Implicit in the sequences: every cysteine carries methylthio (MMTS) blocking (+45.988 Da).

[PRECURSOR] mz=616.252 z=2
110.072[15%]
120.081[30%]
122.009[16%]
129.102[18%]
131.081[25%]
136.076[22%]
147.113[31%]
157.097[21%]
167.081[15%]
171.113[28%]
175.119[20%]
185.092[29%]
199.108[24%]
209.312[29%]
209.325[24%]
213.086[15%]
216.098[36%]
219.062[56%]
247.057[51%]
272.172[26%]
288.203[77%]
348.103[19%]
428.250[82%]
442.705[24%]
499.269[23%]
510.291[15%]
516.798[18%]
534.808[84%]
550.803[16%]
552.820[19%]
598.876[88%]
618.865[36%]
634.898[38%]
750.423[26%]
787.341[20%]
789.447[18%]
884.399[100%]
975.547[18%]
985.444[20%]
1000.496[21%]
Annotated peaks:
147.11 y1
510.29 y4
787.34 y6
884.40 y7
442.71 y7++
985.44 y8
247.06 b2
348.10 b3
129.10 y1-H2O
122.01 a1
219.06 a2
136.08 imm(Y)
Candidate: CPTPCQTYVK
Match confidence: 0.99
PTMs: only the fixed ones; Molecular formula: C51H82N12O15S4; Matched intensity: 30%; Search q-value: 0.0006; Organism: Homo sapiens; Observed mass: 1230.489 Da

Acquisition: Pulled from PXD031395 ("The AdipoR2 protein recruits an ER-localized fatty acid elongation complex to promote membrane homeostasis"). Species listed for the study: Caenorhabditis elegans and Homo sapiens. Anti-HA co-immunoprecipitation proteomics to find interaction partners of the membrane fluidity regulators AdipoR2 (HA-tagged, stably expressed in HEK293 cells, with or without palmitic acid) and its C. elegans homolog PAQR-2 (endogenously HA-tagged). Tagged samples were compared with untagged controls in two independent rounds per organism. Experimental condition: strain: HEK293; material: cells; genotype: HA::AdipoR2 stable expression; extract: anti-HA immunoprecipitate; method: Q Exactive HF, HCD. Digestion of the proteins employed trypsin. Fragmentation was carried out by HCD.